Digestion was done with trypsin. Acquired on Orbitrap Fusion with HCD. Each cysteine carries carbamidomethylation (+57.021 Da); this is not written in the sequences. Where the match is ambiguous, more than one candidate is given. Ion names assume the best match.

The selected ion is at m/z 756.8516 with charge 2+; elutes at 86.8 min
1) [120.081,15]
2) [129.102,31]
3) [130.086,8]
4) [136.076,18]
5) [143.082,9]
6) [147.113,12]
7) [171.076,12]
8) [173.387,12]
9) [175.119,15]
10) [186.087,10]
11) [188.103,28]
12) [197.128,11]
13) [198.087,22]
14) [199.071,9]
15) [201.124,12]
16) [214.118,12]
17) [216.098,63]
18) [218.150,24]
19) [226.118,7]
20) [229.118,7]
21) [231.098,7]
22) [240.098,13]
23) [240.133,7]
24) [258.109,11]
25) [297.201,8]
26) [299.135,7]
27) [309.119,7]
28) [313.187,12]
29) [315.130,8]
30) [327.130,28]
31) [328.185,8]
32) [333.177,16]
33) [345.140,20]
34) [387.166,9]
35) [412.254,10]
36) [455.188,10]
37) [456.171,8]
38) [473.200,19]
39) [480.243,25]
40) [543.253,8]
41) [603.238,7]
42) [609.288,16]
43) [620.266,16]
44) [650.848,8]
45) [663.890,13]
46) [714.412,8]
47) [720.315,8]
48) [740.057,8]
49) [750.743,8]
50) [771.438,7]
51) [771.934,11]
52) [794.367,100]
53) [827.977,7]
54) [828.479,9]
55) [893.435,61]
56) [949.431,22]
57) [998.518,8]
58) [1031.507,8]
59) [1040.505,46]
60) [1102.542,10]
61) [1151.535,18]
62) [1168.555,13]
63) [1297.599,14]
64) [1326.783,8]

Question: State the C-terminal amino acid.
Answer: K, that is, lysine.

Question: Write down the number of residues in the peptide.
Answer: Residues: 13.

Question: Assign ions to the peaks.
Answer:
147.11 → y1
218.15 → y2
333.18 → y3
480.24 → y4
609.29 → y5
794.37 → y7
893.44 → y8
1040.51 → y9
1168.56 → y10
1297.60 → y11
216.10 → b2
345.14 → b3
473.20 → b4
620.27 → b5
129.10 → y1-H2O
130.09 → y1-NH3
201.12 → y2-NH3
720.32 → y6-NH3
1151.54 → y10-NH3
198.09 → b2-H2O
199.07 → b2-NH3
327.13 → b3-H2O
455.19 → b4-H2O
456.17 → b4-NH3
603.24 → b5-NH3
188.10 → a2
186.09 → internal GQ
231.10 → internal TE
240.10 → internal EQ-H2O
258.11 → internal EQ
315.13 → internal GQE
120.08 → immonium F

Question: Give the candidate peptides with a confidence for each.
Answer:
#1 NTEQFVGQEFDAK (very strong)

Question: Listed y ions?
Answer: y1, y2, y3, y4, y5, y7, y8, y9, y10 and y11.